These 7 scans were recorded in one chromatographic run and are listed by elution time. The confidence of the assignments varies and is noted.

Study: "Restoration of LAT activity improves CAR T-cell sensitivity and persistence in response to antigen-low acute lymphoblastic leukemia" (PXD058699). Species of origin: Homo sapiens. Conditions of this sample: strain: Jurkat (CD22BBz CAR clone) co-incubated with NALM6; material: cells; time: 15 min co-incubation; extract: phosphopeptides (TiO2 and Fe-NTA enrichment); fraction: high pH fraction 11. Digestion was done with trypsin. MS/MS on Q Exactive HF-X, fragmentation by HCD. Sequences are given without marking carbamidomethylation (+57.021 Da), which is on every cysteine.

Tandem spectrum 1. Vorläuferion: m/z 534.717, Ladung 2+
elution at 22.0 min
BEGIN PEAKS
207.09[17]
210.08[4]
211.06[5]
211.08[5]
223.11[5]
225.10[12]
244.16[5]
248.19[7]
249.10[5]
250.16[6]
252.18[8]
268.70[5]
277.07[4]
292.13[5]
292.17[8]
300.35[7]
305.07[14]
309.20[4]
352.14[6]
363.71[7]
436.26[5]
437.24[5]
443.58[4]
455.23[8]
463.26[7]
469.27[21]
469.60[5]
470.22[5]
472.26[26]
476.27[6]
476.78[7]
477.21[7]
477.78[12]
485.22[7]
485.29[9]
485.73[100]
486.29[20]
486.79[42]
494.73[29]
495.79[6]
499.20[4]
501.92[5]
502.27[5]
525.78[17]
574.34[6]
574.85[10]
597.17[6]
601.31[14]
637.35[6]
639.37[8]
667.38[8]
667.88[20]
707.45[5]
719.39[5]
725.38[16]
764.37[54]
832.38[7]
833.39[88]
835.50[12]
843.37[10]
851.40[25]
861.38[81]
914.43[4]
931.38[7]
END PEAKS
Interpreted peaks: 309.20: y2; 472.26: y3; 601.31: y4; 764.37: y5; 931.38: y6; 305.07: b2; 597.17: b4; 292.17: y2-17; 455.23: y3-17; 833.39: y6-98; 207.09: b2-98; 499.20: b4-98; 277.07: a2; 485.73: precursor-98(2+)
Interpretation: HS[+79.9663]YEYQR[+6.0201]
Confidence in the match: confident, 99%
Not ruled out: none close
Explained intensity: 40% | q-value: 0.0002 | Organism: Homo sapiens

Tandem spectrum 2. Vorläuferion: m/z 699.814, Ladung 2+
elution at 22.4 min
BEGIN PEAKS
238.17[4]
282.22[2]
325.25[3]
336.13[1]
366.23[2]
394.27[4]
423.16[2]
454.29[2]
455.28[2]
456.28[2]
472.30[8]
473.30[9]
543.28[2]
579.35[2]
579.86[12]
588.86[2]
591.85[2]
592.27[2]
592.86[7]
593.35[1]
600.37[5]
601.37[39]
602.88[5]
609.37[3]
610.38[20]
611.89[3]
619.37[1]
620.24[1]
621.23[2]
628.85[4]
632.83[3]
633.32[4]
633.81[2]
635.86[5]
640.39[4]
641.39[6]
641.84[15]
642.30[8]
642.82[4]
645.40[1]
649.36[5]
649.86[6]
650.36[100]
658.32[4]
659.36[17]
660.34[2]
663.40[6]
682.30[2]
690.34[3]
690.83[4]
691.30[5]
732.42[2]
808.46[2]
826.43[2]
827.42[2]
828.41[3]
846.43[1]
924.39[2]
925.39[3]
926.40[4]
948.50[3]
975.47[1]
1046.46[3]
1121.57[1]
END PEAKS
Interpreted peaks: 238.17: y2; 366.23: y3; 663.40: y6; 1046.46: y9; 592.27: y10(2+); 732.42: y7-98; 948.50: y9-98; 543.28: y10-98(2+); 336.13: b3-17; 423.16: b4-17; 691.30: precursor-17(2+)
Interpretation: QSHSES[+79.9663]PSLQSK[+4.0251]
Confidence in the match: probable, 85%
Not ruled out: anything else (unlikely, 15%)
Explained intensity: 8% | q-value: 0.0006 | Organism: Homo sapiens

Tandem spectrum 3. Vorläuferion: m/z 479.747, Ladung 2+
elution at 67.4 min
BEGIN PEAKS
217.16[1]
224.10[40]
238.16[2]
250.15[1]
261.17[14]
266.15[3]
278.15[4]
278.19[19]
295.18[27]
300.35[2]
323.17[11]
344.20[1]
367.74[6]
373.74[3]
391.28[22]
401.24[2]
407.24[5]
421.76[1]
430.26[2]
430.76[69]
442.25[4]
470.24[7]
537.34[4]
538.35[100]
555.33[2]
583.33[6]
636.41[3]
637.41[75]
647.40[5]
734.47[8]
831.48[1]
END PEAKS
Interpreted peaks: 278.19: y2; 391.28: y3; 538.35: y4; 637.41: y5; 734.47: y6; 367.74: y6(2+); 261.17: y2-17; 224.10: b3-98; 323.17: b4-98; 470.24: b5-98; 583.33: b6-98; 430.76: precursor-98(2+); 344.20: internal-PVF
Interpretation: GS[+79.9663]PVFLPR[+6.0201]
Confidence in the match: confident, 99%
Not ruled out: none close
Explained intensity: 84% | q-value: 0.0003 | Organism: Homo sapiens

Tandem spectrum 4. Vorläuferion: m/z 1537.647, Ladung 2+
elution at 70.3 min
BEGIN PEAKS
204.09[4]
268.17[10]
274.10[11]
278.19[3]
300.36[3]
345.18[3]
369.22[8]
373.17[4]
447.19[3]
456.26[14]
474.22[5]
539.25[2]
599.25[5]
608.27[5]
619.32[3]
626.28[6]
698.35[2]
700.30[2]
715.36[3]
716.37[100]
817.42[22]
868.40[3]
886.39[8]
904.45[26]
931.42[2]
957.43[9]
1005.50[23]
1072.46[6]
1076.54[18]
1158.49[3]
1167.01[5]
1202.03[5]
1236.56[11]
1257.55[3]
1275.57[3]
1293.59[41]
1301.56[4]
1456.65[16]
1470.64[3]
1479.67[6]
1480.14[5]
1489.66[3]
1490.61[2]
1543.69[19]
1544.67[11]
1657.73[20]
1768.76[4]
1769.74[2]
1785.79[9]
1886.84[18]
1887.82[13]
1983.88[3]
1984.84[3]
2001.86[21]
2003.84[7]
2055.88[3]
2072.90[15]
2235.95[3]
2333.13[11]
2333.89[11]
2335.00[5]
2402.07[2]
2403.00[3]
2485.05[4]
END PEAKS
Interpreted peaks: 268.17: y2; 369.22: y3; 456.26: y4; 619.32: y5; 716.37: y6; 817.42: y7; 904.45: y8; 1005.50: y9; 1076.54: y10; 1236.56: y11; 1293.59: y12; 1456.65: y13; 1543.69: y14; 1657.73: y15; 1785.79: y16; 1886.84: y17; 2001.86: y18; 2072.90: y19; 2235.95: y20; 1167.01: y21(2+); 274.10: b3; 373.17: b4; 474.22: b5; 698.35: y6-18; 1275.57: y12-18; 1768.76: y16-17; 1983.88: y18-18; 1984.84: y18-17; 2055.88: y19-17; 1158.49: y21-17(2+); 345.18: a4; 447.19: internal-PYAD
Interpretation: SADVTTS[+79.9663]PYADTQNSYGCATSTPYSTSR[+6.0201]
Confidence in the match: likely, 75%
Not ruled out: SADVTT[+79.9663]SPYADTQNSYGCATSTPYSTSR[+6.0201] (unlikely, 20%)
Organism: Homo sapiens

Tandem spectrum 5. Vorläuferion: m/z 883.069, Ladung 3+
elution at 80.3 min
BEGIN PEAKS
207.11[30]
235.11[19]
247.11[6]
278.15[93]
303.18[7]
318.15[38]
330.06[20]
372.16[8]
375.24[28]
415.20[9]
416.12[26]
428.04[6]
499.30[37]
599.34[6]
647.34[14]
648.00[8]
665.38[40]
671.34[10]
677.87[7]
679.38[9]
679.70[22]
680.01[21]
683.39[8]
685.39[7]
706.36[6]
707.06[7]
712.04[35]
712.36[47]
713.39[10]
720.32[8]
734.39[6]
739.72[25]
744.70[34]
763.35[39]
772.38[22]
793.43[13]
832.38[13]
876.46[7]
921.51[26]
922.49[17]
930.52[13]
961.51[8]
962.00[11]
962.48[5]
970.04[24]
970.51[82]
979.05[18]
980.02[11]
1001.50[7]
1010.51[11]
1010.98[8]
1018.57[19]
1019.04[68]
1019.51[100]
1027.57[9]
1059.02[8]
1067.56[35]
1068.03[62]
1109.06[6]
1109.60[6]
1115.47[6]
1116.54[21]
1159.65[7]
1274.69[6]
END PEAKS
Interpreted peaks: 303.18: y2; 499.30: y4; 763.35: y6; 1115.47: y9; 720.32: y12(2+); 1116.54: y20(2+); 744.70: y20(3+); 235.11: b2; 416.12: b3; 665.38: y6-98; 832.38: y7-98; 671.34: y12-98(2+); 970.51: y18-98(2+); 1010.98: y18-17(2+); 1019.04: y19-98(2+); 1059.02: y19-18(2+); 1067.56: y20-98(2+); 318.15: b3-98; 415.20: b4-98; 706.36: b7-98; 876.46: b9-98; 207.11: a2
Interpretation: AYT[+79.9663]PPPPLGPHPNLGKS[+79.9663]PS[+79.9663]PVQR
Confidence in the match: confident, 98%
Not ruled out: none close
Explained intensity: 41% | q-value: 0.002 | Organism: Homo sapiens

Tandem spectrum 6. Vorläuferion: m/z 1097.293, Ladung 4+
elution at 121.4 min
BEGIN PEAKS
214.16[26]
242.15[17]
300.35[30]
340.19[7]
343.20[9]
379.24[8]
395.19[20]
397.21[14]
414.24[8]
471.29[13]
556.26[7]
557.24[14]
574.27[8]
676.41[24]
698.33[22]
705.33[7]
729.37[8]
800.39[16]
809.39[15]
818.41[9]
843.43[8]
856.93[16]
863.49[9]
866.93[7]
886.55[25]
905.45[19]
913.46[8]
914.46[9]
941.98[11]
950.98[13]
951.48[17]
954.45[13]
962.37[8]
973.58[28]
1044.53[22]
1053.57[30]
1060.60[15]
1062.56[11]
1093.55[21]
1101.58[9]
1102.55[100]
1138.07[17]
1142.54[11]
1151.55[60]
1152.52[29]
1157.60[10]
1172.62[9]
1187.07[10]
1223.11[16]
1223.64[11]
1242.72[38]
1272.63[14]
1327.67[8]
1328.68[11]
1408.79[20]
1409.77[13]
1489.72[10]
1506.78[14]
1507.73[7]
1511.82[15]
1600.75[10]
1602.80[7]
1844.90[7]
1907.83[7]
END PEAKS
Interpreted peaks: 379.24: y3; 676.41: y6; 886.55: y8; 973.58: y9; 1242.72: y12; 1506.78: y14; 954.45: y17(2+); 1151.55: y21(2+); 1187.07: y22(2+); 242.15: b2; 343.20: b3; 414.24: b4; 574.27: b5; 913.46: b8; 809.39: b14(2+); 950.98: b17(2+); 1408.79: y14-98; 1489.72: y14-17; 905.45: y17-98(2+); 1102.55: y21-98(2+); 1142.54: y21-18(2+); 1138.07: y22-98(2+); 1223.11: y24-98(2+); 397.21: b4-17; 556.26: b5-18; 557.24: b5-17; 1600.75: b14-17; 800.39: b14-18(2+); 856.93: b15-18(2+); 941.98: b17-18(2+); 214.16: a2; 340.19: internal-PEL; 395.19: internal-PPAE; 705.33: internal-PHNVQE; 951.48: b17(2+)+i
Interpretation: QLTACPELPHNVQEILGLAPPAEPHS[+79.9663]PS[+79.9663]PTASPLPLSPTR[+6.0201]
Confidence in the match: probable, 90%
Not ruled out: none close
Explained intensity: 63% | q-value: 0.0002 | Organism: Homo sapiens

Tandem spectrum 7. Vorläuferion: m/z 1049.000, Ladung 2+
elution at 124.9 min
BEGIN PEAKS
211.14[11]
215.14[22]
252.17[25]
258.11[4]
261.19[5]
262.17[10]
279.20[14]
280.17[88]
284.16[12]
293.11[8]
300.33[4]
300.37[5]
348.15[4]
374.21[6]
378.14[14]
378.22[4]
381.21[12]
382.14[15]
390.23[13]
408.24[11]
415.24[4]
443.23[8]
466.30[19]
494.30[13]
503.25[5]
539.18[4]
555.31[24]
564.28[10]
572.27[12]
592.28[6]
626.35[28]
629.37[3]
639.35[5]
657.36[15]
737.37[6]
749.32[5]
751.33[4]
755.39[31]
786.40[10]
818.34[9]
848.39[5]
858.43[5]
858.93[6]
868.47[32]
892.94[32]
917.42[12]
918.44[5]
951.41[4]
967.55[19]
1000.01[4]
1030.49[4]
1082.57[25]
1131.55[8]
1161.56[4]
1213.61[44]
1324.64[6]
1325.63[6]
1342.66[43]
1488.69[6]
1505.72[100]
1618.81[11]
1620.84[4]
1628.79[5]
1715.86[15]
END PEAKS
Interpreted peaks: 279.20: y2; 408.24: y3; 555.31: y4; 626.35: y5; 755.39: y6; 868.47: y7; 967.55: y8; 1082.57: y9; 1213.61: y10; 1342.66: y11; 1505.72: y12; 1618.81: y13; 1715.86: y14; 858.43: y14(2+); 215.14: b2; 382.14: b3; 592.28: b5; 261.19: y2-18; 262.17: y2-17; 390.23: y3-18; 1324.64: y11-18; 1325.63: y11-17; 1488.69: y12-17; 892.94: y15-98(2+); 284.16: b3-98; 381.21: b4-98; 494.30: b5-98; 657.36: b6-98; 786.40: b7-98; 1131.55: b10-98; 564.28: a5; 1000.01: precursor-98(2+); 211.14: internal-PI; 258.11: internal-EQ; 293.11: internal-YE; 348.15: internal-EAF; 374.21: internal-PIY; 378.14: internal-LS[+79.9663]P; 503.25: internal-PIYE; 539.18: internal-YEMD; 749.32: internal-PIYEMD; 858.93: y14(2+)+i
Interpretation: TLS[+79.9663]PIYEMDVIEAFEQK[+4.0251]
Confidence in the match: confident, 99%
Not ruled out: none close
Explained intensity: 74% | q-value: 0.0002 | Organism: Homo sapiens